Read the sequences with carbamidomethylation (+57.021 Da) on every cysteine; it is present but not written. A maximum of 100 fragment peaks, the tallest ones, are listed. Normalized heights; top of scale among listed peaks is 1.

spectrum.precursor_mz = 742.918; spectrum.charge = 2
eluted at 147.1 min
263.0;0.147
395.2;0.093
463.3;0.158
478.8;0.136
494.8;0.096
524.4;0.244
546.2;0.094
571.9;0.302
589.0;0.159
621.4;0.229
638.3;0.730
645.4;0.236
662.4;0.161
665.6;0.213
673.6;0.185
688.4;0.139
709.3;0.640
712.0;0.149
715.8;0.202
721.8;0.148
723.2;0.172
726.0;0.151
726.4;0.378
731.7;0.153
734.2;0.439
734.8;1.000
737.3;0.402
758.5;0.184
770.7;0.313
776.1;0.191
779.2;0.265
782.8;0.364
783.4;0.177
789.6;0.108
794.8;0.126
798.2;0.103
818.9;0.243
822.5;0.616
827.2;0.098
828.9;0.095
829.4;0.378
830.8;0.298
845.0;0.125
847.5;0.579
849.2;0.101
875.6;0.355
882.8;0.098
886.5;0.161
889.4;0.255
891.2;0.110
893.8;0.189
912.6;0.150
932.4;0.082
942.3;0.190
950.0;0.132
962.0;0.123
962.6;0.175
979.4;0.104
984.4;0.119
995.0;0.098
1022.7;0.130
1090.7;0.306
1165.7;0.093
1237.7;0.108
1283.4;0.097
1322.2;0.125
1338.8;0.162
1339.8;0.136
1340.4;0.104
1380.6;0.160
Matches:
* SYIVSLIANEFTK - firm
Calculated mass: 1483.7922 Da
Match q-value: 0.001
Source protein: SapC domain-containing protein (dnm_038870, A0A975BMQ3)
Organism: Desulfonema magnum
Neutral mass: 1483.821 Da
Order taken from the database: S1-V4, S5-L6
Peak labels: y3+ 395.2, b4+ 463.3, y4+ 524.4, y5+ 638.3, b6-H2O+ 645.4, y6+ 709.3, parent-H2O++ 734.2, parent-NH3++ 734.8, b7-H2O+ 758.5, y7+ 822.5, b8-H2O+ 829.4, b8+ 847.5, b10+ 1090.7, b11+ 1237.7, b12+ 1338.8, b12+ iso1 1339.8

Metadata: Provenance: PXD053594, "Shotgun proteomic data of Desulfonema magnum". The sample under study is from Desulfonema magnum str. Montpellier. Conditions of this sample: material: cells; medium: succinate; extract: whole-cell lysate, in-solution tryptic digest (shotgun). The digestion used trypsin. Mass spectrometer: Bruker Daltonics amaZon series. MS2 resolution: low (0.5 m/z tolerance).